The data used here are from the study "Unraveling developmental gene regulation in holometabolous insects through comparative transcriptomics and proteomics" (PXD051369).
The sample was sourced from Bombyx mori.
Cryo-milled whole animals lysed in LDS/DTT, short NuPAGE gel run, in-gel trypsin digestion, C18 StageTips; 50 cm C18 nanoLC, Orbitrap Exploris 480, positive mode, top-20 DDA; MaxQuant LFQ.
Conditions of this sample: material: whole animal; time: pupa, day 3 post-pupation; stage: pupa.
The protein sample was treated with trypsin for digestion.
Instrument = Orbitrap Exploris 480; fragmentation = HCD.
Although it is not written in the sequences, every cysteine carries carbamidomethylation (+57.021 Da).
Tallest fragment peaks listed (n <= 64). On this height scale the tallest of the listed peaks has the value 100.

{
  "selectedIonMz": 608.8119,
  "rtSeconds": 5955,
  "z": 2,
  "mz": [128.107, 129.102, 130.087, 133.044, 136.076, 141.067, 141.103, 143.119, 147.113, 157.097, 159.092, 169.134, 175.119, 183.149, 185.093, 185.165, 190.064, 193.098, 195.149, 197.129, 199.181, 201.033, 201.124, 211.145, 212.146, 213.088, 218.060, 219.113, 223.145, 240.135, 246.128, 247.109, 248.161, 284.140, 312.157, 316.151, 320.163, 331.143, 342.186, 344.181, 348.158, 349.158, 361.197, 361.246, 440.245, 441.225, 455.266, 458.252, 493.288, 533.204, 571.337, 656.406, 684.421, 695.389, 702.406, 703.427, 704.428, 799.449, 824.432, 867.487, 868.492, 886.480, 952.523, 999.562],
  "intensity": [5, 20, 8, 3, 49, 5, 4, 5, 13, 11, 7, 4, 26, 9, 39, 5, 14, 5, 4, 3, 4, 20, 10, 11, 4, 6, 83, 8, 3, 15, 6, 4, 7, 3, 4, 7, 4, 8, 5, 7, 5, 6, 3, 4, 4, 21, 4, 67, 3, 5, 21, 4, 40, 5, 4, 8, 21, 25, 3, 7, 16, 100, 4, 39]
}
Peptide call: GCISDIIPWR
Posterior probability: 99%
Competing matches: n/a
Theoretical neutral mass: 1215.6070 Da; Mass error: +1.8 ppm; Backbone bonds with an ion: 8 of 9; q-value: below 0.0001; Neutral mass: 1215.609 Da
Marked peaks: {"175.119": "y1", "361.197": "y2", "458.252": "y3", "571.337": "y4", "684.421": "y5", "799.449": "y6", "886.480": "y7", "999.562": "y8", "218.060": "b2", "331.143": "b3", "533.204": "b5", "440.245": "y3-H2O", "441.225": "y3-NH3", "190.064": "a2", "183.149": "IP-CO internal", "201.124": "IS internal", "211.145": "IP internal", "284.140": "PW internal", "316.151": "ISD internal", "133.044": "imm C(cam)", "159.092": "imm W"}